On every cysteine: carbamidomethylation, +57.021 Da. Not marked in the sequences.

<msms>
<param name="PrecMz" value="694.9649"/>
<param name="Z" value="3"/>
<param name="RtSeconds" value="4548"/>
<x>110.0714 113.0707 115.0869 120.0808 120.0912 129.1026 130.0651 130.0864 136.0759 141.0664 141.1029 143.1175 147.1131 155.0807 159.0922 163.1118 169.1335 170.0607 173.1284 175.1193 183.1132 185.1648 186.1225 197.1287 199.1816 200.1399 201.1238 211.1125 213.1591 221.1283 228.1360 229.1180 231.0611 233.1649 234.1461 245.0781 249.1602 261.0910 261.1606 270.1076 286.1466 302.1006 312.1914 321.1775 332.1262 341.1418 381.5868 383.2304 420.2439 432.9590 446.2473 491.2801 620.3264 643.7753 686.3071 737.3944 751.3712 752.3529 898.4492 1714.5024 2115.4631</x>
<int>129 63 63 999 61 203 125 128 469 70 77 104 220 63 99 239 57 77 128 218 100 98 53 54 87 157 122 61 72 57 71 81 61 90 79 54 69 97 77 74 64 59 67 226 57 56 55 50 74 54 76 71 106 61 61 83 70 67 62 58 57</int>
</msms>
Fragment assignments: 147.1131 -> y1, 234.1461 -> y2, 321.1775 -> y3, 420.2439 -> y4, 491.2801 -> y5, 620.3264 -> y6, 751.3712 -> y7, 898.4492 -> y8, 129.1026 -> y1-H2O, 130.0864 -> y1-NH3, 141.0664 -> b2-H2O, 270.1076 -> b3-H2O, 332.1262 -> int(MEA), 120.0808 -> Imm-F, 136.0759 -> Imm-Y
Best candidate: GTEYDDFLDEFMEAVSSK (high, 90%)
Modifications: none; Formula: C91H131N19O35S; Theoretical neutral mass: 2081.8776 Da; Share of listed intensity explained: 43%; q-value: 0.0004; Neutral mass: 2081.873 Da

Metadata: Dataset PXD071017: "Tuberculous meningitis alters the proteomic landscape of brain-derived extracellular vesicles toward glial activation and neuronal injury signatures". Species sampled: Oryctolagus cuniculus. Sample details: material: brain-derived extracellular vesicles. Protease used: trypsin. Instrument: Orbitrap Exploris 240.